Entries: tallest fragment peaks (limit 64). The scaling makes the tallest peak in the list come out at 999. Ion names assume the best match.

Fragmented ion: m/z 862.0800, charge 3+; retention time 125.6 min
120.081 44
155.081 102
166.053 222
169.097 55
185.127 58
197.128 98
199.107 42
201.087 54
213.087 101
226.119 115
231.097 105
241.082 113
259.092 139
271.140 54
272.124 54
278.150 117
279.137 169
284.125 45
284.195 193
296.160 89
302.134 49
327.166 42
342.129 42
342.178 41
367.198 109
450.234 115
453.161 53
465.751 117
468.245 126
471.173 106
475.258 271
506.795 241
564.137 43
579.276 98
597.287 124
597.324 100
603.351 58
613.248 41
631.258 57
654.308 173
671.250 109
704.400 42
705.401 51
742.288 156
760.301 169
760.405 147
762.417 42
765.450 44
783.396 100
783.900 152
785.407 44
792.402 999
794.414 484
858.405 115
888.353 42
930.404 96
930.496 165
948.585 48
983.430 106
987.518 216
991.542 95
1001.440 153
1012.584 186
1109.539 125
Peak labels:
155.081	int GP
166.053	y_1+
169.097	int AP
185.127	int AI
197.128	int PV
199.107	int PT
201.087	int EA
226.119	int GAP
231.097	a_2+
241.082	b_2-H2O+
259.092	b_2+
272.124	int EAA
278.150	int PPT-H2O
279.137	y_2+
284.125	int EGP
296.160	int PPT
302.134	int TEA
367.198	int APPT
465.751	y_8++
468.245	int PPTAT
471.173	b_4-H2O+
475.258	y_4+
597.287	int PPTATE
603.351	y_5+
671.250	b_6-H2O+
704.400	y_6+
742.288	b_7-H2O+
760.301	b_7+
760.405	y_15-CH4SO++
783.396	y_15-H2O++
783.900	y_15-H2O++ iso1
792.402	y_15++
930.404	b_9+
930.496	y_8+
983.430	b_10-H2O+
987.518	y_9+
1001.440	b_10+
Match: EEETEAAIGAPPTATEGPETKPVLM[Oxidation]
Certainty: 0.90
Alternative assignments: nothing close
Elemental formula: C110H178N26O43S
Calculated mass: 2583.2262 Da
Error: -3.1 ppm
Share of listed intensity explained: 65%
Stretches of unproven order: E3-A7, I8-G9, P11-E16, P18-E19, P22-V23

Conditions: The sample was taken from Homo sapiens. The study compares protein turnover and steady-state protein levels between the diploid RPE-1 cell line and a trisomic derivative. Fully SILAC-labelled cells were pulsed with azidohomoalanine (AHA) and chased for several time points, and steady-state levels were compared by standard SILAC mixing of the two cell lines. Sample conditions: strain: RPE-1; material: cells; time: 2 h chase. The technique used to fragment the peptides was HCD.